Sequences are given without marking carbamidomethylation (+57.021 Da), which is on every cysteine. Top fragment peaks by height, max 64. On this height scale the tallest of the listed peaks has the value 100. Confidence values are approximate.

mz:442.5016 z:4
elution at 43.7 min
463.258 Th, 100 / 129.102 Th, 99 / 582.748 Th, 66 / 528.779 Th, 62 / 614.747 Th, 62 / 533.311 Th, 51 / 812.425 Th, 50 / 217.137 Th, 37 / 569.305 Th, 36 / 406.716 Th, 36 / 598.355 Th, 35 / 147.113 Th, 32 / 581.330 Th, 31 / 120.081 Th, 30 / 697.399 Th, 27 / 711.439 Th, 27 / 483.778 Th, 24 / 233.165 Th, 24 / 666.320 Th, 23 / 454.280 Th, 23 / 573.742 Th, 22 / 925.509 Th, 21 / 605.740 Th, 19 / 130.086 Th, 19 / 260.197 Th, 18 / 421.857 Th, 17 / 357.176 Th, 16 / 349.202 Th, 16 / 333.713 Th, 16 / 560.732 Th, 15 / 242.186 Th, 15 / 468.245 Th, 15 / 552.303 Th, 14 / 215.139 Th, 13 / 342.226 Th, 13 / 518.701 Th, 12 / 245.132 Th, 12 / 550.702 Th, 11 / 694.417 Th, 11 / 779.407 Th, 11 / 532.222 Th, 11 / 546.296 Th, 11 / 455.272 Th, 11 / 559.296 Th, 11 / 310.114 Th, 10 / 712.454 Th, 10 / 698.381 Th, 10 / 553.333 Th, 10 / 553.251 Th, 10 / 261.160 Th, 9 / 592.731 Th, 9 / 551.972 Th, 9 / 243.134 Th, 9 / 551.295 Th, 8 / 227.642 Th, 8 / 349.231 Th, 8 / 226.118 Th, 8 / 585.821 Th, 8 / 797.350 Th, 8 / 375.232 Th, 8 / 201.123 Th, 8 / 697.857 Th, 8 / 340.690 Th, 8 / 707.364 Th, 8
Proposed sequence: IKLENLMLDKDGHIK
How sure: 50%
Runners-up: LKLENLMLDKDGHIK (50%)
Leucine and isoleucine cannot be told apart here.
Neutral mass: 1765.977 Da
Assigned peaks (top candidate): {"129.102": "y1-H2O", "130.086": "y1-NH3", "147.113": "y1", "215.139": "internal LE-CO", "217.137": "internal LM-CO", "227.642": "y4++", "242.186": "b2", "243.134": "internal LE", "245.132": "internal LM", "260.197": "y2", "310.114": "internal DGH", "340.690": "y6-NH3++", "349.202": "y6++", "357.176": "internal LEN", "406.716": "y7++", "454.280": "y4", "463.258": "y8++", "528.779": "y9++", "551.295": "y5-H2O", "551.972": "y14+++", "552.303": "y14+++ iso1", "569.305": "y5", "581.330": "b5-NH3", "598.355": "b5", "694.417": "b6-NH3", "697.399": "y6", "697.857": "y12-H2O++", "711.439": "b6", "812.425": "y7", "925.509": "y8"}

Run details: Species: Homo sapiens. Acquired with HCD fragmentation.